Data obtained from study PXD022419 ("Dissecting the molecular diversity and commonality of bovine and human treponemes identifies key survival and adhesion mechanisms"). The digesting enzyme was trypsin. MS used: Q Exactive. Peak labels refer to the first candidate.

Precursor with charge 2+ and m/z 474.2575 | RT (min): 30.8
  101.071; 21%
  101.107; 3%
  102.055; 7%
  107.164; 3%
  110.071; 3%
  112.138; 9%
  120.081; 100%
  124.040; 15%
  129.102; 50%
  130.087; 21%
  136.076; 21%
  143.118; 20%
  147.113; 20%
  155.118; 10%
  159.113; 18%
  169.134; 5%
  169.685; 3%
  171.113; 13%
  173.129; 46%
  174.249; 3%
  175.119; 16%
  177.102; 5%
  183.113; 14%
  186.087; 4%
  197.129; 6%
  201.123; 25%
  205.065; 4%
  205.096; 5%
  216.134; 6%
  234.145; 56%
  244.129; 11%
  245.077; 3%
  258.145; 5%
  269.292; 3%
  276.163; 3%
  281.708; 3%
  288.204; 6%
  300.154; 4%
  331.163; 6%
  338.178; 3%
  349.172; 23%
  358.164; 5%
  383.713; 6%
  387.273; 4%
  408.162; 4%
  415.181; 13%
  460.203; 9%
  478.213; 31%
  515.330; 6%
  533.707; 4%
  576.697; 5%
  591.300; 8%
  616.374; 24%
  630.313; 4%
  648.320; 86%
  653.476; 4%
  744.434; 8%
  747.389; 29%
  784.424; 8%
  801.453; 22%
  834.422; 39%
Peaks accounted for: 147.113 y1 +K, 234.145 y2 +S, 349.172 y3 +D, 478.213 y4 +E, 591.300 y5 +L, 648.320 y6 +G, 747.389 y7 +V, 834.422 y8 +S, 201.123 b2 +LS, 129.102 y1-H2O, 130.087 y1-NH3, 216.134 y2-H2O, 331.163 y3-H2O, 460.203 y4-H2O, 630.313 y6-H2O, 183.113 b2-H2O, 173.129 a2, 143.118 GL-CO internal, 171.113 GL internal, 244.129 SVG internal, 245.077 ED internal, 300.154 GLE internal, 358.164 LED internal, 415.181 GLED internal, 101.107 imm K, 102.055 imm E
Candidates:
* LSVGLEDSK [0.99]
Molecular formula: C40H70N10O16; Precursor mass error: +3.5 ppm; Explained intensity: 60%; Order taken from the database: none
Probable co-eluting peptide: FGQTQVLR/2 at m/z 474.77, with 175.119 y1, 205.096 b2, 288.204 y2, 387.273 y3, 515.330 y4, 616.374 y5, 744.434 y6, 801.453 y7